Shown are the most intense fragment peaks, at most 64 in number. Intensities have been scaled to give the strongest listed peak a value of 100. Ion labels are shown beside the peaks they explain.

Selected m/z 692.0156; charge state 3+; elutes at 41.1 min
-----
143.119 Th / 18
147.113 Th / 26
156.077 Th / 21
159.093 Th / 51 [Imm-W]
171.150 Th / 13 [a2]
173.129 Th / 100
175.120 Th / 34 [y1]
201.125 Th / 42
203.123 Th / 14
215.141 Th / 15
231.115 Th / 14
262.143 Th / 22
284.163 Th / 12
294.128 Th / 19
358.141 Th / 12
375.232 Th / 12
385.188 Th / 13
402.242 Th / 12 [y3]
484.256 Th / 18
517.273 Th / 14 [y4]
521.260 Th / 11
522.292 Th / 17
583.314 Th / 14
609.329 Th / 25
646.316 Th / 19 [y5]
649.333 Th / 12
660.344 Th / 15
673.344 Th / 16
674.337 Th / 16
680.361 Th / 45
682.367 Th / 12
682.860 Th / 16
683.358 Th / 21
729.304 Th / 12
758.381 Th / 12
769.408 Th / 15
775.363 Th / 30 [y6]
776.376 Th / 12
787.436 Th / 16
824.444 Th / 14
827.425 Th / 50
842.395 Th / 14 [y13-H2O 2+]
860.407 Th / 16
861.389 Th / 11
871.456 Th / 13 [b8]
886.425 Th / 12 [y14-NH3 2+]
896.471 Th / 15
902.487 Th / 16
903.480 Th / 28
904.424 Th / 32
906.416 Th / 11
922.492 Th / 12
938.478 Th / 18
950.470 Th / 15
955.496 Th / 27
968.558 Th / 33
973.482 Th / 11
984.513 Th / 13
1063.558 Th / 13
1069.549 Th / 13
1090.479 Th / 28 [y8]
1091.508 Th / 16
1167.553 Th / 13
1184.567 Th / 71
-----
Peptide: VVSSLQQEIWEEEDLNR
Probability: 90%
PTMs: none
Theoretical neutral mass: 2073.0015 Da
Precursor mass error: +11.3 ppm
Matched intensity: 18%
Bonds covered: 7 of 16
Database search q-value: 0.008
Taxon: Homo sapiens
Precursor neutral mass: 2073.025 Da
Stretches of unproven order: V1-E8, W10-E11, L15-N16

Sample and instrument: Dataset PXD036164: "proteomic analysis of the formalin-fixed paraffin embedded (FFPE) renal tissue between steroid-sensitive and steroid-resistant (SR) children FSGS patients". The sample was taken from Homo sapiens. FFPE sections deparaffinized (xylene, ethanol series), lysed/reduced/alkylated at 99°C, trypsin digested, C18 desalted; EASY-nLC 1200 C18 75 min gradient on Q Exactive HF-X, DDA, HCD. Conditions of this sample: material: kidney biopsy, formalin-fixed paraffin-embedded; clinical group: focal segmental glomerulosclerosis (children). Protease used: trypsin. The data were collected using HCD fragmentation.